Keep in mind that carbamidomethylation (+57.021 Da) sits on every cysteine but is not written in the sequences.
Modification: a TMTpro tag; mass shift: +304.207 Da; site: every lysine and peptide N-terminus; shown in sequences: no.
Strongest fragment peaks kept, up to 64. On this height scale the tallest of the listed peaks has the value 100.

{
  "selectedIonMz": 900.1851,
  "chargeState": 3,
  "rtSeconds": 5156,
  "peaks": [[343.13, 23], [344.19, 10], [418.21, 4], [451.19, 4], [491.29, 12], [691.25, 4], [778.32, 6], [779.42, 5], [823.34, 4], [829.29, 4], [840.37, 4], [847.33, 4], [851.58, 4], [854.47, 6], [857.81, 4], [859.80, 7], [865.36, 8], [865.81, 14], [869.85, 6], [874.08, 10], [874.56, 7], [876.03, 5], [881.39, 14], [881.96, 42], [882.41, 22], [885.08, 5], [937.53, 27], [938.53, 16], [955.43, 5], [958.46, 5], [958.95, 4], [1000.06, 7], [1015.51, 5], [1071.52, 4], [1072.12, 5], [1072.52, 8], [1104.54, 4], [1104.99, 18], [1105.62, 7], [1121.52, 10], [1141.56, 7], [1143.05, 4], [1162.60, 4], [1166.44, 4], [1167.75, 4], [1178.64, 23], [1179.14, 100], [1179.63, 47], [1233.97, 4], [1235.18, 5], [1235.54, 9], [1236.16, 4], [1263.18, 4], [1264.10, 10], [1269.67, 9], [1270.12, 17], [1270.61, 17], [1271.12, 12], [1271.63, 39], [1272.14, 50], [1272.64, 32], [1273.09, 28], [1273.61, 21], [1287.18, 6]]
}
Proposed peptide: ADVTVTFGAYKPGLLVDPAR
Confidence in the match: 90%
PTMs: only the fixed ones
Theoretical neutral mass: 2697.5351 Da
Error: -0.6 ppm
Bond coverage: 8 of 19
Protein match: ADP-dependent (S)-NAD(P)H-hydrate dehydratase (nnrD, A0A291QDR5)
Residues: 157-176
Observed mass: 2697.533 Da
Order taken from the database: A1-D2, V3-T4, V5-K11, P18-R20
Identified fragments:
- 343.13: y(3)
- 491.29: b(2)
- 691.25: b(4)
- 840.37: y(8)
- 881.96: b(11)++
- 937.53: y(9)
- 938.53: y(9) M+1
- 958.46: b(13)++
- 1071.52: b(15)++
- 1104.99: y(18)++
- 1121.52: b(16)++
- 1179.14: b(17)++

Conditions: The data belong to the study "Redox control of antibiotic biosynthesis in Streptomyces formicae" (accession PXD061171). Biological source: Streptomyces formicae. Recorded for this sample: material: whole-cell biomass; medium: SFM agar; time: 5 days growth. The protein sample was treated with trypsin for digestion. Spectra were acquired by CID fragmentation; the instrument was Orbitrap Eclipse. Fragment masses are of low resolution, good to about 0.5 m/z.